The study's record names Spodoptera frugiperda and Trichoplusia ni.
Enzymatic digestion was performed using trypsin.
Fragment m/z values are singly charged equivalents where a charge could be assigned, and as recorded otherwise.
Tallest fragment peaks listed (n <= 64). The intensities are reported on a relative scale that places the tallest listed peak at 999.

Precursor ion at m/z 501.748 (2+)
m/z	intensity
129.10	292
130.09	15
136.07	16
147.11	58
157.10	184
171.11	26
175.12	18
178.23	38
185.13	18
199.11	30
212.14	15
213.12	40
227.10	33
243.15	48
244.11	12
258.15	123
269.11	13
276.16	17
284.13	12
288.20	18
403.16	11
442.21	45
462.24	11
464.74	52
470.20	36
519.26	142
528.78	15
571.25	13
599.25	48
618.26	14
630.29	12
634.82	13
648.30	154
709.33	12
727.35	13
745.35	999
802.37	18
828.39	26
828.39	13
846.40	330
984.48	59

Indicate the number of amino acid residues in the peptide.
Residues: 9.

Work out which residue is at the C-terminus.
It is lysine (K).

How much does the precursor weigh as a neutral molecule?
Applying (m/z − 1.00728) × 2 yields 1001.481 Da.

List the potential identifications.
GVTPEGWEK
Reliability: 0.99

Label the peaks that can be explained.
{"y1": 147.11, "y2": 276.16, "y3": 462.24, "y4": 519.26, "y5": 648.30, "y6": 745.35, "y7": 846.40, "b2": 157.10, "b3": 258.15, "b7": 727.35, "y1-NH3": 130.09, "y5-H2O": 630.29, "y7-H2O": 828.39, "b7-H2O": 709.33, "a2": 129.10, "internal TP-CO": 171.11, "internal TP": 199.11, "internal PE": 227.10, "internal GW": 244.11, "internal PEG": 284.13, "internal PEGWE": 599.25}

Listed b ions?
b2, b3 and b7.